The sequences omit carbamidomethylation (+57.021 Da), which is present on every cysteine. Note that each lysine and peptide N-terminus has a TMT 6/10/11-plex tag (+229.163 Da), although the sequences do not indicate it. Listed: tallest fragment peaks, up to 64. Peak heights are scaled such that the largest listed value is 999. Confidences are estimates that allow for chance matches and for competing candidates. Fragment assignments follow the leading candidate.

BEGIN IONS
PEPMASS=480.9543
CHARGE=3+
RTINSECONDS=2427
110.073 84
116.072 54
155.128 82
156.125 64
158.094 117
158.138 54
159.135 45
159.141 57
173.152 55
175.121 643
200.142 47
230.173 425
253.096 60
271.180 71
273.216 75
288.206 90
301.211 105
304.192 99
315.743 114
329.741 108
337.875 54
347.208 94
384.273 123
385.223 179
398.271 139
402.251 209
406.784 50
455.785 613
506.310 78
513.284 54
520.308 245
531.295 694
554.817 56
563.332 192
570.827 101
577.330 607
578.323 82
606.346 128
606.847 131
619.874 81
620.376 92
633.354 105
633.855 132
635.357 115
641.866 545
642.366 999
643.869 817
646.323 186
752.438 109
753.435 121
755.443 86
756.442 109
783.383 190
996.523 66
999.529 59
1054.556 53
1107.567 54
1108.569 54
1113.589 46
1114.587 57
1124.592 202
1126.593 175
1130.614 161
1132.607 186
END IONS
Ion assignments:
| m/z | ion |
|---|---|
| 175.121 | y1 +R |
| 288.206 | y2 +I |
| 402.251 | y3 +N |
| 531.295 | y4 +E |
| 646.323 | y5 +D |
| 783.383 | y6 +H |
| 570.827 | y7++ +K |
| 301.211 | b1 +A |
| 329.741 | b2++ +K |
| 398.271 | b3++ +H |
| 455.785 | b4++ +D |
| 520.308 | b5++ +E |
| 577.330 | b6++ +N |
| 158.094 | y1-NH3 |
| 271.180 | y2-NH3 |
| 385.223 | y3-NH3 |
| 513.284 | y4-H2O |
| 273.216 | a1 |
| 253.096 | internal-HD |
| 110.073 | imm H |
| 230.173 | intact tag |
Best hit: AKHDENIR, probability 0.99
Molecular formula: C56[13C]8H107N17[15N]2O18 | Monoisotopic mass: 1439.8251 Da | Share of listed intensity explained: 45% | Backbone bonds with an ion: 7 of 7 | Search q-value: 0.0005 | Residues whose order the peaks leave open: none

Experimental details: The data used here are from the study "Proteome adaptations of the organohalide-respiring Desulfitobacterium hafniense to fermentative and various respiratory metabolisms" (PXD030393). In terms of species, the sample is from Desulfitobacterium hafniense DCB-2. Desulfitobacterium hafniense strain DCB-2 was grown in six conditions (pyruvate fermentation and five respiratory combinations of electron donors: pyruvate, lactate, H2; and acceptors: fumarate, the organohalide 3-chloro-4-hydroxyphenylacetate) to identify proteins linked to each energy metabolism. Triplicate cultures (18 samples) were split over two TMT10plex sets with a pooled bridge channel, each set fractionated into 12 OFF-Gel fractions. Sample details: strain: DCB-2; material: cells; extract: OFF-Gel peptide fraction; fraction: 09. Enzyme: trypsin. How were the spectra acquired? On Orbitrap Fusion Lumos, using HCD.